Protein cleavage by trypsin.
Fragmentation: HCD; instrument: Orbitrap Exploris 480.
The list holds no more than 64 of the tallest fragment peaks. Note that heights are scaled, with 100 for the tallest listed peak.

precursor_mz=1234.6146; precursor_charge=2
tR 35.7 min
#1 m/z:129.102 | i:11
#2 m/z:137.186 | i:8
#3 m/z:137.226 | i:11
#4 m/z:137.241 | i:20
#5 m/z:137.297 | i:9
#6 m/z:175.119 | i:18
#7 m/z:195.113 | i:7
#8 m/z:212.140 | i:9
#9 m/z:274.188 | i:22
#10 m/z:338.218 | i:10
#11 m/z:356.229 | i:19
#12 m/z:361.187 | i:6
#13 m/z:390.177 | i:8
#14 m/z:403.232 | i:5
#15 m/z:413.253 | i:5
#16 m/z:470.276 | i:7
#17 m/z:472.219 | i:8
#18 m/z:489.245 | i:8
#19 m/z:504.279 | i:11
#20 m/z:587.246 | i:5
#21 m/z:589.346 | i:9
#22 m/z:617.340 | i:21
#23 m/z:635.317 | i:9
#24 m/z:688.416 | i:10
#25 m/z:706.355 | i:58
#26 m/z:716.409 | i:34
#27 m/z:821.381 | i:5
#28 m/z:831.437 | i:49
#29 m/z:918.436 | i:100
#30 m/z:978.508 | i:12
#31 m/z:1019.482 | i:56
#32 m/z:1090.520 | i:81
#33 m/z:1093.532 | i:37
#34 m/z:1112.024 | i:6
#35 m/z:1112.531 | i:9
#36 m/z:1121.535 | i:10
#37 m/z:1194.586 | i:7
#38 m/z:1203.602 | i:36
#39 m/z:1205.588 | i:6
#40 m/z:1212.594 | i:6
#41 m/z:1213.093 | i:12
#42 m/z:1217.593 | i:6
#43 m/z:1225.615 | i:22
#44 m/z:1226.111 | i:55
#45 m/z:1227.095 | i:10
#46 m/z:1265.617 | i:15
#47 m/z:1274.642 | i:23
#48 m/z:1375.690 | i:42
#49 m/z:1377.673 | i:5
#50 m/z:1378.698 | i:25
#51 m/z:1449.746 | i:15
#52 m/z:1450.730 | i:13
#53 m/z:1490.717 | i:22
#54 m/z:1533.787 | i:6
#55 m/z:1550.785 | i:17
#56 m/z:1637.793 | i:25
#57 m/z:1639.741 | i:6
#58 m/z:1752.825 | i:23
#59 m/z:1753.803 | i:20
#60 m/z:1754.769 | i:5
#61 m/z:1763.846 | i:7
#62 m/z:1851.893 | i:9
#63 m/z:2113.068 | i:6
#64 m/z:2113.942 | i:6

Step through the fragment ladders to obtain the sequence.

A precursor at m/z 1234.6146 with charge 2+ means a neutral mass of 2467.215 Da.

y series from the C-terminal end, starting value H2O + H+ (19.018):
y1 175.119: +156.101 = R
y2 274.188: +99.069 = V
y3 403.232: +129.044 = E
y4 504.279: +101.047 = T
y5 635.317: +131.038 = M
y6 706.355: +71.038 = A
y7 821.381: +115.026 = D
y8 918.436: +97.055 = P
y9 1019.482: +101.046 = T
y10 1090.520: +71.038 = A
y11 1203.602: +113.082 = L/I
y12 1274.642: +71.040 = A
y13 1375.690: +101.048 = T
y14 1490.717: +115.027 = D
y15 1637.793: +147.076 = F
y16 1752.825: +115.032 = D
y17 1851.893: +99.068 = V
Step from the last y ion to MH+: 616.33 = a stretch of undetermined residues

b-ion series, N-terminus onward, starting at 1.007 (a proton):
b 356.229: +355.222 = a stretch of undetermined residues
b 413.253: +57.024 = G
b 470.276: +57.023 = G
b 617.340: +147.064 = F
b 716.409: +99.069 = V
b 831.437: +115.028 = D
b 978.508: +147.071 = F
b 1093.532: +115.024 = D
b 1194.586: +101.054 = T
b 1265.617: +71.031 = A
b 1378.698: +113.081 = L/I
b 1449.746: +71.048 = A
b 1550.785: +101.039 = T

Partial sequence: [gap 355.222]GGFVDFDTALATPDAMTEVR. Mass does not tell L from I, so L stands for either.

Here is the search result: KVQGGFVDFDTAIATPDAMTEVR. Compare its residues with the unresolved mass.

Gap 355.222 -> KVQ (355.222)
Whole peptide: calculated 2467.205 Da, measured 2467.215.

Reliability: 99%
Ion assignments: [(175.119, "y1"), (274.188, "y2"), (403.232, "y3"), (504.279, "y4"), (635.317, "y5"), (706.355, "y6"), (821.381, "y7"), (918.436, "y8"), (1019.482, "y9"), (1090.520, "y10"), (1203.602, "y11"), (1274.642, "y12"), (1375.690, "y13"), (1490.717, "y14"), (1637.793, "y15"), (1752.825, "y16"), (1851.893, "y17"), (356.229, "b3"), (413.253, "b4"), (470.276, "b5"), (617.340, "b6"), (716.409, "b7"), (831.437, "b8"), (978.508, "b9"), (1093.532, "b10"), (1194.586, "b11"), (1265.617, "b12"), (1378.698, "b13"), (1449.746, "b14"), (1550.785, "b15"), (1112.024, "y21-H2O^2"), (338.218, "b3-H2O"), (589.346, "a6"), (688.416, "a7"), (1225.615, "p-H2O^2"), (361.187, "GGFV internal"), (390.177, "QGGF internal"), (1112.531, "y21-H2O^2 iso1"), (1226.111, "p-H2O^2 iso1")]